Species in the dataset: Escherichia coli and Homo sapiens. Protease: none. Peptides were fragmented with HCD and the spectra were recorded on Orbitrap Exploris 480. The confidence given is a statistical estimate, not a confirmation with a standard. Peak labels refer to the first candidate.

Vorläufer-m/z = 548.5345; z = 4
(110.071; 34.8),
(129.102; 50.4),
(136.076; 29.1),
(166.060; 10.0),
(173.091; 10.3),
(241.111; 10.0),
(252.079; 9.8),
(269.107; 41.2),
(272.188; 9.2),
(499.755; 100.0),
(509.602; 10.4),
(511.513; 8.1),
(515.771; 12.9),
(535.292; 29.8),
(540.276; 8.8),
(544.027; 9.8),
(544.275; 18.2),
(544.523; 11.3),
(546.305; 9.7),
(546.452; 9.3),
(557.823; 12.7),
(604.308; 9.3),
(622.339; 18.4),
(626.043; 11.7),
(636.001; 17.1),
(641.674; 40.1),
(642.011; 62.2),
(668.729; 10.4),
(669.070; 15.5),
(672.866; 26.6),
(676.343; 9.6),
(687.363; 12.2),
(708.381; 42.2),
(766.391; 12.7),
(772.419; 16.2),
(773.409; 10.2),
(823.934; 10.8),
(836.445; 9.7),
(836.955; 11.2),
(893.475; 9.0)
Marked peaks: 110.071 imm. H, 241.111 a2, 269.107 b2, 272.188 y4++, 515.771 y17++++, 544.027 precursor-H2O++++, 544.275 precursor-NH3++++, 544.523 precursor-NH3++++ isotope, 557.823 y9++, 622.339 y10++, 641.674 y16+++, 642.011 y16+++ isotope, 672.866 y11++, 687.363 y17+++, 708.381 y12++, 772.419 y13++, 836.445 y14++, 893.475 y15++
Likeliest peptide: MHHNKQATENAKEEVRRI
Chance of being right: 99%
Mods: none
Formula: C90H151N33O29S
Monoisotopic mass: 2190.1076 Da
Cleavages seen: 10 of 17
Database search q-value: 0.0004
Neutral mass: 2190.109 Da
Residues the ladder does not order: N10-E14, V15-I18